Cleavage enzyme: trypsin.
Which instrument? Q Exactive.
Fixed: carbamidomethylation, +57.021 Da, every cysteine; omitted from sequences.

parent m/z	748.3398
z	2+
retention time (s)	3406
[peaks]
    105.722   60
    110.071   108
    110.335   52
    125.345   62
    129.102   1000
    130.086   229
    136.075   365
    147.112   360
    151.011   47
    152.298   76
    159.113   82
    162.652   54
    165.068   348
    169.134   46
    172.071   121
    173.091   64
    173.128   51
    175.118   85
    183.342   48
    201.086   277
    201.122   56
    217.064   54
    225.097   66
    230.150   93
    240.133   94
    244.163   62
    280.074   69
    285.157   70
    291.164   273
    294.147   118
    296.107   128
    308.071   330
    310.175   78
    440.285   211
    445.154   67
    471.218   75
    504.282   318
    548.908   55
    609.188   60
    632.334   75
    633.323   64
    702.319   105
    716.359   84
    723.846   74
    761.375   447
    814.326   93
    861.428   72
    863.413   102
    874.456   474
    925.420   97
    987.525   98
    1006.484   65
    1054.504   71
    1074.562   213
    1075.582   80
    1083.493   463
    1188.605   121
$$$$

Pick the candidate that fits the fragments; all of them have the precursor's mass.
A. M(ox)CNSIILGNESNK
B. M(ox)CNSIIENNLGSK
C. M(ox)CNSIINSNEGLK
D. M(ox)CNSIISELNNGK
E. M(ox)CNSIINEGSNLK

Selected: B, M(ox)CNSIIENNLGSK.

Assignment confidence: 90%
Annotated peaks:
y1-H2O: 129.102
y8: 874.456
y7: 761.375
y1: 147.112
b2: 308.071
y3: 291.164
y1-NH3: 130.086
y10: 1074.562
y11: 1188.605
y6: 632.334
int(IENN): 471.218
a2: 280.074